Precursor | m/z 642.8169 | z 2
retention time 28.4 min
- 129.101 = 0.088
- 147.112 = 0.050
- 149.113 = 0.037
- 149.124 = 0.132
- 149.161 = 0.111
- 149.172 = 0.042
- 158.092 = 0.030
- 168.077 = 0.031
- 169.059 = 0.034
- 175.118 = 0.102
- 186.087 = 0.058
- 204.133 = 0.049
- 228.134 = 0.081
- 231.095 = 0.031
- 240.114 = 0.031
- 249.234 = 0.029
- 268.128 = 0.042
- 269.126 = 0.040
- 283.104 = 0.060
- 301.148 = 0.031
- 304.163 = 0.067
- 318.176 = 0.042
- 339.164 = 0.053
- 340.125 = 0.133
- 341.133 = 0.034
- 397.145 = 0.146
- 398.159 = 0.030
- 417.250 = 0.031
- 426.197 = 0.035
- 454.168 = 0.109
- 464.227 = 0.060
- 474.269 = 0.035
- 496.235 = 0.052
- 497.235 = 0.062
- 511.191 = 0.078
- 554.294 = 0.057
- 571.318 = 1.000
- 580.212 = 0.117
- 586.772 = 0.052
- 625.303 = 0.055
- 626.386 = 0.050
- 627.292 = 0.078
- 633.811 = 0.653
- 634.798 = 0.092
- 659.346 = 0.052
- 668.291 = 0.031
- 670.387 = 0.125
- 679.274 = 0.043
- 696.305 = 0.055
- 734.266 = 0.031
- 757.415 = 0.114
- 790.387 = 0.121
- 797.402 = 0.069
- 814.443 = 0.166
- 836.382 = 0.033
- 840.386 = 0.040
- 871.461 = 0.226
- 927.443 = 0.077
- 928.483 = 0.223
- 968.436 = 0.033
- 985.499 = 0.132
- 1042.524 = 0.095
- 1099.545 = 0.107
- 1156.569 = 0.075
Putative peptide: QGGGGGGGSVPGIER
Conf.: confident, 99%
Other contenders: none
Formula: C51H85N19O20; Calculated mass: 1283.6218 Da; Precursor error: -2.0 ppm; Share of listed intensity explained: 65%; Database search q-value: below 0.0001; Neutral mass: 1283.619 Da; Stretches of unproven order: none
Fragment matches:
| m/z | ion |
|---|---|
| 571.318 | y5 |
| 633.811 | prec-H2O++ |
| 871.461 | y9 |
| 928.483 | y10 |
| 814.443 | y8 |
| 397.145 | b6-NH3 |
| 340.125 | b5-NH3 |
| 985.499 | y11 |
| 670.387 | y6 |
| 757.415 | y7 |
| 454.168 | b7-NH3 |
| 1099.545 | y13 |
| 175.118 | y1 |
| 1042.524 | y12 |
| 511.191 | b8-NH3 |
| 1156.569 | y14 |
| 304.163 | y2 |
| 283.104 | b4-NH3 |
| 186.087 | b2 |
| 554.294 | y5-NH3 |
| 696.305 | b10-H2O |
| 474.269 | y4 |
| 169.059 | b2-NH3 |
| 417.250 | y3 |
| 301.148 | internal GGSV |
| 168.077 | b2-H2O |
| 158.092 | a2 |

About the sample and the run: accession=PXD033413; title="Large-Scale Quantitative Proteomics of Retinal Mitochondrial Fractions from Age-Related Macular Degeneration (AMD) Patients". The sample under study is from Homo sapiens. The proteins had been digested by trypsin. Instrument = Orbitrap Fusion Lumos.